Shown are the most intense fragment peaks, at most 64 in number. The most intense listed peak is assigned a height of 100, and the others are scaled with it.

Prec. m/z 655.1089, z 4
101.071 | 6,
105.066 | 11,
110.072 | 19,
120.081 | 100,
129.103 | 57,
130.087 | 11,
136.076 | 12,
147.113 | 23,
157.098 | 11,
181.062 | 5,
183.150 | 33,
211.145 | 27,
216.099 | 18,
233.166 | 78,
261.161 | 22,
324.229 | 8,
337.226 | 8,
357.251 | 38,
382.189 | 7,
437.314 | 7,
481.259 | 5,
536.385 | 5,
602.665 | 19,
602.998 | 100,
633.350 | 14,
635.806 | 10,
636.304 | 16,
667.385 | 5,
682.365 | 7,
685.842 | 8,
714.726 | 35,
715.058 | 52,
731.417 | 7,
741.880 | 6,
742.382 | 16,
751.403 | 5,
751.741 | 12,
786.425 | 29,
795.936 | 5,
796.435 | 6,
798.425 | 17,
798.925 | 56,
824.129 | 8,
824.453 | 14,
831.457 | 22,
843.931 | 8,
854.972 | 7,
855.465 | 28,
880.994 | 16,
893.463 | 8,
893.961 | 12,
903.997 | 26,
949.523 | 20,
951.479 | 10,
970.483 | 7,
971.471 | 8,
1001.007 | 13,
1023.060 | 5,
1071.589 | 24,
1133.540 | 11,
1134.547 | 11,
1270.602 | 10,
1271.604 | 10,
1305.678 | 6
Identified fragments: 147.113 [y1], 357.251 [y3], 667.385 [y12^2], 731.417 [y13^2], 795.936 [y14^2], 831.457 [y15^2], 880.994 [y16^2], 949.523 [y17^2], 633.350 [y17^3], 1023.060 [y18^2], 1071.589 [y19^2], 714.726 [y19^3], 786.425 [y21^3], 261.161 [b2], 129.103 [y1-H2O], 130.087 [y1-NH3], 233.166 [a2], 157.098 [internal GV], 183.150 [internal PL-CO], 211.145 [internal PL], 216.099 [internal SQ], 382.189 [internal PFH], 481.259 [internal PFHV], 101.071 [imm. Q], 110.072 [imm. H], 120.081 [imm. F], 136.076 [imm. Y], 715.058 [y19^3 M+1], 796.435 [y14^2 M+1]
Match: FLSQPFHVAEQFTGRPGVYVPLK, very high, 99%
Calculated mass: 2616.3853 Da | Precursor mass error: +8.1 ppm | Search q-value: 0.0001 | Residues whose order the peaks leave open: F1-L2, S3-Q4, F12-V20, P21-L22

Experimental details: Sample origin: Desulfofundulus sp. TPOSR. Sample conditions: strain: TPOSR (DSM 110707); genome: GCF_011393055.1; material: cells; treatment: lactate (20 mM) as electron donor; time: mid-exponential phase. Proteins were proteolysed with trypsin. Precursors were fragmented using HCD; instrument: Orbitrap Exploris 480.